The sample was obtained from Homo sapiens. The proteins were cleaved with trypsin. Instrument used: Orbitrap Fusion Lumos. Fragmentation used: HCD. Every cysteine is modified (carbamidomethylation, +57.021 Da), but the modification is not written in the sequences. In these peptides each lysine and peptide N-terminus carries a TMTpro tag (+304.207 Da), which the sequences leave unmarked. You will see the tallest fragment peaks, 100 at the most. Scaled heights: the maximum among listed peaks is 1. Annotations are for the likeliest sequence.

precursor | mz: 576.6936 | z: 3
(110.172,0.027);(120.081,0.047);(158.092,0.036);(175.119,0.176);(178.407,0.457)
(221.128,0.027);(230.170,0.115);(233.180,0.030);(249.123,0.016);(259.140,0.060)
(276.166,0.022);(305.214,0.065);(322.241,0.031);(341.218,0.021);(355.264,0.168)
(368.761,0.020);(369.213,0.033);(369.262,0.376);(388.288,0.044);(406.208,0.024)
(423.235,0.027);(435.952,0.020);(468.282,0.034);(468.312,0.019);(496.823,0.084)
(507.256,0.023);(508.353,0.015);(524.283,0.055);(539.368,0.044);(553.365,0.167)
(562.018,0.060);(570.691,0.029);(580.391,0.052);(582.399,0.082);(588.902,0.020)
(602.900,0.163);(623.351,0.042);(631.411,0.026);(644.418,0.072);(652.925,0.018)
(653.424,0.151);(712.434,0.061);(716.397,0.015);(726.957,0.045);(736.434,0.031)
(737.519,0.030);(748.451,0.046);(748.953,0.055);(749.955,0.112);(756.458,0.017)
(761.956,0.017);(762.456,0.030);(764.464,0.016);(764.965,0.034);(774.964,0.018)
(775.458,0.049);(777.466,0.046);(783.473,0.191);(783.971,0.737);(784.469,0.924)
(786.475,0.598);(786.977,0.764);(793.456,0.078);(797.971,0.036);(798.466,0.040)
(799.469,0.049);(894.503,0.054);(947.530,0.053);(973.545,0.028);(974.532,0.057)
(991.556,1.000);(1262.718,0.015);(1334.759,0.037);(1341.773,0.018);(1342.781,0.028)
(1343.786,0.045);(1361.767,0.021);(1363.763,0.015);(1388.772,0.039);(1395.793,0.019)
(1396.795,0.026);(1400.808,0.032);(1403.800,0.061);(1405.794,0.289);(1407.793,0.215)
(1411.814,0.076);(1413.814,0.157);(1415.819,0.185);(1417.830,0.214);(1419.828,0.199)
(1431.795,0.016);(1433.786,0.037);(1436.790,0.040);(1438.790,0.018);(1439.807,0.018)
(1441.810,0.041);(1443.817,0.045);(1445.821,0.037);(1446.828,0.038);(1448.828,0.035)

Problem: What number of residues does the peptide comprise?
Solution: Residues: 10.

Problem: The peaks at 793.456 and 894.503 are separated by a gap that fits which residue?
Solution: The spacing of 101.047 matches threonine (T), whose residue mass is 101.048.

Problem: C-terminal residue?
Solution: R, that is, arginine.

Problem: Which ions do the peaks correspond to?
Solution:
175.119 → y1
276.166 → y2
423.235 → y3
524.283 → y4
623.351 → y5
736.434 → y6
793.456 → y7
894.503 → y8
991.556 → y9
737.519 → b1
369.262 → b1++
468.312 → b3++
496.823 → b4++
553.365 → b5++
602.900 → b6++
653.424 → b7++
726.957 → b8++
158.092 → y1-NH3
259.140 → y2-NH3
406.208 → y3-NH3
507.256 → y4-NH3
973.545 → y9-H2O
974.532 → y9-NH3
644.418 → b7-H2O++
570.691 → precursor-H2O+++
369.213 → PTGL internal
468.282 → PTGLV internal
120.081 → immonium F
305.214 → whole tag

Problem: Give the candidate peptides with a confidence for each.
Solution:
1. KPTGLVTFTR - firm, 99%

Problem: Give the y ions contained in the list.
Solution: y1, y2, y3, y4, y5, y6, y7, y8 and y9.

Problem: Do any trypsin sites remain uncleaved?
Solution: No missed cleavages.

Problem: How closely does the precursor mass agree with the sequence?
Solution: Referenced to the computed m/z of 576.6936, the error is -0.1 ppm.